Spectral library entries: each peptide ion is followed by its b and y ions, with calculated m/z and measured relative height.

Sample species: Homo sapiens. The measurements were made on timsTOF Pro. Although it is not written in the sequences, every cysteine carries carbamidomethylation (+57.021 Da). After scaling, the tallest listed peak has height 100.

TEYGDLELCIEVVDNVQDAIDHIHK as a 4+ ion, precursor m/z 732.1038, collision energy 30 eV
267.661 100 <y4^2>
284.172 78 <y2>
381.716 65 <y6^2>
534.315 26 <y4>
566.209 56 <b5>
588.312 42 <y10^2>
645.333 51 <y11^2>
649.342 36 <y5>
679.293 67 <b6>
702.847 41 <y12^2>
752.381 46 <y13^2>
801.915 58 <y14^2>
808.336 22 <b7>
833.463 79 <y7>
866.437 41 <y15^2>
921.420 49 <b8>
922.979 64 <y16^2>
948.490 45 <y8>
1002.994 53 <y17^2>
1059.536 36 <y18^2>
1076.548 31 <y9>
1081.451 45 <b9>
1124.057 28 <y19^2>
1175.617 33 <y10>
1194.535 51 <b10>
1323.577 22 <b11>

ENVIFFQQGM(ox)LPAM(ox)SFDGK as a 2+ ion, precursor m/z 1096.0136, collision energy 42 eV
343.161 58 <b3>
456.245 59 <b4>
466.230 45 <y4>
553.262 100 <y5>
603.314 67 <b5>
750.382 15 <b6>
771.334 40 <y7>
868.387 51 <y8>
878.441 68 <b7>
981.471 46 <y9>
1006.499 31 <b8>
1185.528 32 <y11>
1210.556 44 <b10>
1313.586 8 <y12>

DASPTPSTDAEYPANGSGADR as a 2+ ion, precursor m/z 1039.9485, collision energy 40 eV
562.258 34 <y6>
747.338 68 <y8>
844.391 60 <y9>
872.363 100 <b9>
1007.454 62 <y10>

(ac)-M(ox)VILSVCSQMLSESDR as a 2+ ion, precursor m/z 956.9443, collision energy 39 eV
402.206 76 <b3>
837.377 100 <y7>
861.421 48 <b7>
948.453 23 <b8>
965.436 65 <y8>
1076.511 50 <b9>
1207.552 42 <b10>

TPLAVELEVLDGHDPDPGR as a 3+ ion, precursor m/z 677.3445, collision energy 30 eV
232.140 14 <y2>
312.192 52 <b3>
329.193 23 <y3>
383.229 51 <b4>
397.183 25 <y7^2>
425.694 40 <y8^2>
482.297 22 <b5>
483.207 36 <y9^2>
539.749 12 <y10^2>
541.273 36 <y5>
589.283 32 <y11^2>
611.340 42 <b6>
653.805 21 <y12^2>
656.300 17 <y6>
710.347 19 <y13^2>
745.380 23 <b14^2>
774.868 30 <y14^2>
793.359 13 <y7>
824.402 100 <y15^2>
850.380 21 <y8>
851.420 17 <b16^2>
853.467 23 <b8>
859.921 38 <y16^2>
916.463 47 <y17^2>
928.457 15 <b18^2>
952.535 16 <b9>
964.989 19 <y18^2>
965.407 11 <y9>
1065.619 25 <b10>
1078.491 5 <y10>
1177.560 9 <y11>
1306.602 8 <y12>

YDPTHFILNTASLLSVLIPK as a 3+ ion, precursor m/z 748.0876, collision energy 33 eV
244.166 46 <y2>
357.250 87 <y3>
437.708 52 <b7^2>
470.334 54 <y4>
494.250 70 <b8^2>
551.272 83 <b9^2>
569.402 45 <y5>
601.796 65 <b10^2>
614.257 100 <b5>
656.434 94 <y6>
680.830 41 <b12^2>
761.325 56 <b6>
769.518 94 <y7>
793.914 73 <b14^2>
874.409 43 <b7>
882.602 48 <y8>
943.507 56 <b17^2>
969.634 75 <y9>
987.493 45 <b8>
1040.096 70 <y19^2>
1040.671 32 <y10>
1101.536 38 <b9>
1202.584 26 <b10>
1273.621 27 <b11>
1360.653 49 <b12>